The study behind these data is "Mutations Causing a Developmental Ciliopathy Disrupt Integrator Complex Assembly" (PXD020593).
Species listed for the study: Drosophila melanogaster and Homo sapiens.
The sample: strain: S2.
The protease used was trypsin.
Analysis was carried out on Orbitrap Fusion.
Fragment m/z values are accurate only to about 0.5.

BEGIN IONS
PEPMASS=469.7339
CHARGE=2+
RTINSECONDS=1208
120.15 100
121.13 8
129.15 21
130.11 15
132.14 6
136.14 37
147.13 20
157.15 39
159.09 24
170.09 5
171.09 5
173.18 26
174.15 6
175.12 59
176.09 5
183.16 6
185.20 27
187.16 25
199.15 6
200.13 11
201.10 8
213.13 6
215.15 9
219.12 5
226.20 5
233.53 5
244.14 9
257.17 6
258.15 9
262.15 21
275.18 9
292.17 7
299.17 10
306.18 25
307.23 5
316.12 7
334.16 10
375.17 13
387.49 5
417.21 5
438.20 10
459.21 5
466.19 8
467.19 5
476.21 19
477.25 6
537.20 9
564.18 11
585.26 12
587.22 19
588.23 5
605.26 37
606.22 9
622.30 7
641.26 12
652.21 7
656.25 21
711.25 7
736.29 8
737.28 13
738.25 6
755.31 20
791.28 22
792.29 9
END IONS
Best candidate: FWETLDK (99%)
Formula: C45H63N9O13 | Mass error: -1.4 ppm | Explained intensity: 29% | Bonds covered: 6 of 6 | Protein: Hyrax (hyx, Q9VHI1) | Location: 521-527 | Stretches of unproven order: none
Annotation: 129.15 is y1-H2O+, 147.13 is y1+, 159.09 is immonium W, 262.15 is y2+, 306.18 is a2+, 316.12 is b2-H2O+, 334.16 is b2+, 375.17 is y3+, 459.21 is y4-NH3+, 476.21 is y4+, 477.25 is y4+ 13C, 564.18 is b4+, 587.22 is y5-H2O+, 605.26 is y5+, 606.22 is y5+ 13C, 791.28 is y6+